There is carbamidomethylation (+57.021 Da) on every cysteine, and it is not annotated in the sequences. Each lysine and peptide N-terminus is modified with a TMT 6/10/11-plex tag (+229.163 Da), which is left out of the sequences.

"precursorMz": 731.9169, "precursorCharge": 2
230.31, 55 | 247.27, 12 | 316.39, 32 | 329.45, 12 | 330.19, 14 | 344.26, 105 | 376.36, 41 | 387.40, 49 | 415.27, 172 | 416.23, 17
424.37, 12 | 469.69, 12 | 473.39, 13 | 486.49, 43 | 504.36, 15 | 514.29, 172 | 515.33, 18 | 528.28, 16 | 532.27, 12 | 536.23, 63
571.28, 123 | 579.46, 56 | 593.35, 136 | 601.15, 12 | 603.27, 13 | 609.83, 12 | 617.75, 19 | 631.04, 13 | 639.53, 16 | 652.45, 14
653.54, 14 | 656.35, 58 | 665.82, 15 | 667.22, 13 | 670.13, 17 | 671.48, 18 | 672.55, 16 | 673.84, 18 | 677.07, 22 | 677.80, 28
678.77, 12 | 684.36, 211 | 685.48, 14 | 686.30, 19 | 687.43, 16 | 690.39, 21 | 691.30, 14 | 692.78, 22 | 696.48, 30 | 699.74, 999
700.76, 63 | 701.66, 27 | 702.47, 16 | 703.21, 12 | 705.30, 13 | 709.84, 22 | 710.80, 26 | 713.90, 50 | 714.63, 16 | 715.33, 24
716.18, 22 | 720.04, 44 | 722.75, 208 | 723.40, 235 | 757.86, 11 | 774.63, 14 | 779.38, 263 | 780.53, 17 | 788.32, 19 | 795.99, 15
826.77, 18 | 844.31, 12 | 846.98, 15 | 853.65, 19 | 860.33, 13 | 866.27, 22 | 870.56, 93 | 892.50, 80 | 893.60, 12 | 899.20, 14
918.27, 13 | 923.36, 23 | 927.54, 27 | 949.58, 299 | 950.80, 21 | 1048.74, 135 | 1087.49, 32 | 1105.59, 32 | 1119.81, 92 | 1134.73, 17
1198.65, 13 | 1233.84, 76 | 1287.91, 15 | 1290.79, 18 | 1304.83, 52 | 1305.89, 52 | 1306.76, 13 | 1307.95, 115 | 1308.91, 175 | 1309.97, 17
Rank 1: NAVGIWGCK
Posterior probability: 99%
Alternatives: n/a
Molecular formula: C60[13C]8H109N15[15N]2O16S
Theoretical neutral mass: 1461.8168 Da
Share of listed intensity explained: 45%
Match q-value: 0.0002
Residues whose order the peaks leave open: none
Peak labels:
376.36  y(1)
536.23  y(2)
593.35  y(3)
779.38  y(4)
892.50  y(5)
949.58  y(6)
1048.74  y(7)
1119.81  y(8)
344.26  b(1)
415.27  b(2)
514.29  b(3)
571.28  b(4)
684.36  b(5)
870.56  b(6)
927.54  b(7)
1087.49  b(8)
316.39  a(1)
387.40  a(2)
486.49  a(3)
656.35  a(5)
722.75  precursor-H2O^2
416.23  b(2) iso1
515.33  b(3) iso1
685.48  b(5) iso1
780.53  y(4) iso1
893.60  y(5) iso1

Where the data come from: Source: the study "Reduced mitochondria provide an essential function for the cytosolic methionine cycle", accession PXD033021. The origin of the sample is Paratrimastix pyriformis. The sample: material: cells; tmt channels: differential centrifugation subcellular fractions (LOPIT). Protease: trypsin. Mass spectrometer: Orbitrap Fusion. Fragmentation method: CID. MS2 resolution: low (0.5 m/z tolerance).